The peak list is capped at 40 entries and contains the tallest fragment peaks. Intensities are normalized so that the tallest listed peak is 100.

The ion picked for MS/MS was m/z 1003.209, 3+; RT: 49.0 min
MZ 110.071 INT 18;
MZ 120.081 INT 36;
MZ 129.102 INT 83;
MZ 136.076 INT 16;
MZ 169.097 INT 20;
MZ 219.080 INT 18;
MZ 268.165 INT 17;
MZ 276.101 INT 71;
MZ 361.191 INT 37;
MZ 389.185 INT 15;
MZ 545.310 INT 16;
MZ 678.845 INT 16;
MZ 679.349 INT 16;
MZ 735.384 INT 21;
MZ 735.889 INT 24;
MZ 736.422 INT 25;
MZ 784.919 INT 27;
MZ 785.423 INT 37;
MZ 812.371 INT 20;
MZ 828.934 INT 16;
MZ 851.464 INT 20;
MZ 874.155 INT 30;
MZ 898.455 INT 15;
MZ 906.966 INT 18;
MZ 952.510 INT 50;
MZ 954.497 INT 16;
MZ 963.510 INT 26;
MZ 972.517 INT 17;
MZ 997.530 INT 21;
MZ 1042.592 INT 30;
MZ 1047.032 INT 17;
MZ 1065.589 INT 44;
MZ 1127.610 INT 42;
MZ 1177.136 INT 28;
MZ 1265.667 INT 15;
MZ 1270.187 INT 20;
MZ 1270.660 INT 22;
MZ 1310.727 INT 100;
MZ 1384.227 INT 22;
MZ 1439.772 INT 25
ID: LKDLGDVYHDISLVSSSLLTDSKFGGLK (90%)
Modifications: none
Theoretical neutral mass: 3006.5914 Da
Bonds covered: 6 of 27
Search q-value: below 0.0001
Stretches of unproven order: L1-S12, S15-L18, D21-K28
Matched peaks:
| m/z | ion |
|---|---|
| 110.07 | imm(H) |
| 120.08 | imm(F) |
| 129.10 | y1-H2O |
| 136.08 | imm(Y) |
| 678.85 | b12++ |
| 679.35 | b12++ isotope |
| 735.38 | b13++ |
| 735.89 | b13++ isotope |
| 784.92 | b14++ |
| 785.42 | b14++ isotope |
| 851.46 | y8 |
| 906.97 | b17-NH3++ |
| 952.51 | y9 |
| 997.53 | precursor-NH3+++ |
| 1065.59 | y10 |
| 1439.77 | y14 |

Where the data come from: The sample is from Akkermansia muciniphila ATCC BAA-835. Sample conditions: strain: MucT (ATCC BAA-835); material: cells; medium: basal medium; treatment: vehicle control; time: 21 h. The peptides result from digestion with trypsin. The mass spectrometer used was Orbitrap Exploris 480, with HCD as the fragmentation method.